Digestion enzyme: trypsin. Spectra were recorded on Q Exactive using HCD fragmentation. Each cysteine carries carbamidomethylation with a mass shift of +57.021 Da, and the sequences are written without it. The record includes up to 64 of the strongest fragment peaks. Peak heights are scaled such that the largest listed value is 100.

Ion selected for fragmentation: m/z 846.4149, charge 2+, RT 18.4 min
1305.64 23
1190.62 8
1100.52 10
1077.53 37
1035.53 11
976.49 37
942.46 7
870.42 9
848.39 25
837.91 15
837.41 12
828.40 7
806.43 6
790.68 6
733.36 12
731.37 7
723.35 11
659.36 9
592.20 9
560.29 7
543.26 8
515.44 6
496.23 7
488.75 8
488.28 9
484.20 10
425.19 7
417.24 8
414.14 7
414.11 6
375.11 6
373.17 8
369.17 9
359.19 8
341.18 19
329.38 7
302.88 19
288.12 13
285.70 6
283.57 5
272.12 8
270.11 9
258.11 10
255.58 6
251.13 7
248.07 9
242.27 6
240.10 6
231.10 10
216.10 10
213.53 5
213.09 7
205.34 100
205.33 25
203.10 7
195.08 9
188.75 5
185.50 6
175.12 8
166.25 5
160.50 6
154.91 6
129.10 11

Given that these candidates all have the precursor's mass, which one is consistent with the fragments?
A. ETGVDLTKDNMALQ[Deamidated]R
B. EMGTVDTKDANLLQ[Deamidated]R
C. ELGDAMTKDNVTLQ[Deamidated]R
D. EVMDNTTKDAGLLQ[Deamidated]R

A. Matching b and y ions: 13 for A, 2 for B, 2 for C and 2 for D.

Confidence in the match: 0.95
Assigned peaks:
175.12  y_1
203.10  a_2
213.09  b_2-H2O
231.10  b_2
270.11  b_3-H2O
272.12  internal GVD
288.12  b_3
369.17  b_4-H2O
373.17  internal TGVD
417.24  y_3
484.20  b_5-H2O
488.28  y_4
488.75  y_8++
731.37  y_13++
733.36  y_6
837.41  prec-H2O++
837.91  prec-NH3++
848.39  y_7
976.49  y_8
1077.53  y_9
1190.62  y_10
1305.64  y_11